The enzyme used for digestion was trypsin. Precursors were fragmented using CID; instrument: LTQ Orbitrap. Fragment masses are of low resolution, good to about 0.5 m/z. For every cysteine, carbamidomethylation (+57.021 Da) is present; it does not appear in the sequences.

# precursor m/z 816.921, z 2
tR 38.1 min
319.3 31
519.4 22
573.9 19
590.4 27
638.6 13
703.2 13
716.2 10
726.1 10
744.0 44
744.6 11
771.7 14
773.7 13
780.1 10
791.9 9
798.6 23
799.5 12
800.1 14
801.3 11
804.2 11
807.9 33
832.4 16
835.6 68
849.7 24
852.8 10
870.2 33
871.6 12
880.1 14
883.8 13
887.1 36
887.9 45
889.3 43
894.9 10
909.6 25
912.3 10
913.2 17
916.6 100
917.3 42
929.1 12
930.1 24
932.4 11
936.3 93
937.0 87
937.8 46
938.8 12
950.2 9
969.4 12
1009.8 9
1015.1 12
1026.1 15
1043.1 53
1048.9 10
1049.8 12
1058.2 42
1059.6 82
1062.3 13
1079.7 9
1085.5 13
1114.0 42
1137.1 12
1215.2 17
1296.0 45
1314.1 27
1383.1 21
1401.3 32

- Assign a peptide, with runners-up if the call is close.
  AMEEIGLGEIATVSGR
Probability: 99%
Lower-ranked matches: n/a

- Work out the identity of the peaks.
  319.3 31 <unassigned>
519.4 22 <unassigned>
573.9 19 <b5>
590.4 27 <unassigned>
638.6 13 <unassigned>
703.2 13 <y7>
716.2 10 <unassigned>
726.1 10 <b7-H2O>
744.0 44 <b7>
744.6 11 <unassigned>
771.7 14 <unassigned>
773.7 13 <unassigned>
780.1 10 <unassigned>
791.9 9 <unassigned>
798.6 23 <unassigned>
799.5 12 <unassigned>
800.1 14 <unassigned>
801.3 11 <unassigned>
804.2 11 <unassigned>
807.9 33 <parent-H2O^2+>
832.4 16 <y8>
835.6 68 <unassigned>
849.7 24 <unassigned>
852.8 10 <unassigned>
870.2 33 <unassigned>
871.6 12 <unassigned>
880.1 14 <unassigned>
883.8 13 <unassigned>
887.1 36 <unassigned>
887.9 45 <unassigned>
889.3 43 <y9>
894.9 10 <unassigned>
909.6 25 <unassigned>
912.3 10 <b9-H2O>
913.2 17 <unassigned>
916.6 100 <unassigned>
917.3 42 <unassigned>
929.1 12 <unassigned>
930.1 24 <b9>
932.4 11 <unassigned>
936.3 93 <unassigned>
937.0 87 <unassigned>
937.8 46 <unassigned>
938.8 12 <unassigned>
950.2 9 <unassigned>
969.4 12 <unassigned>
1009.8 9 <unassigned>
1015.1 12 <unassigned>
1026.1 15 <unassigned>
1043.1 53 <b10>
1048.9 10 <unassigned>
1049.8 12 <unassigned>
1058.2 42 <unassigned>
1059.6 82 <y11>
1062.3 13 <unassigned>
1079.7 9 <unassigned>
1085.5 13 <unassigned>
1114.0 42 <unassigned>
1137.1 12 <unassigned>
1215.2 17 <b12>
1296.0 45 <unassigned>
1314.1 27 <unassigned>
1383.1 21 <unassigned>
1401.3 32 <b14>

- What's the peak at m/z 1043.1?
  m/z: 1043.1 | Ion: b10 | Description: the first 10 residues (AMEEIGLGEI), charge 1+

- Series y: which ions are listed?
  y7, y8, y9 and y11.

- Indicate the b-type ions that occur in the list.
  b5, b7, b9, b10, b12 and b14.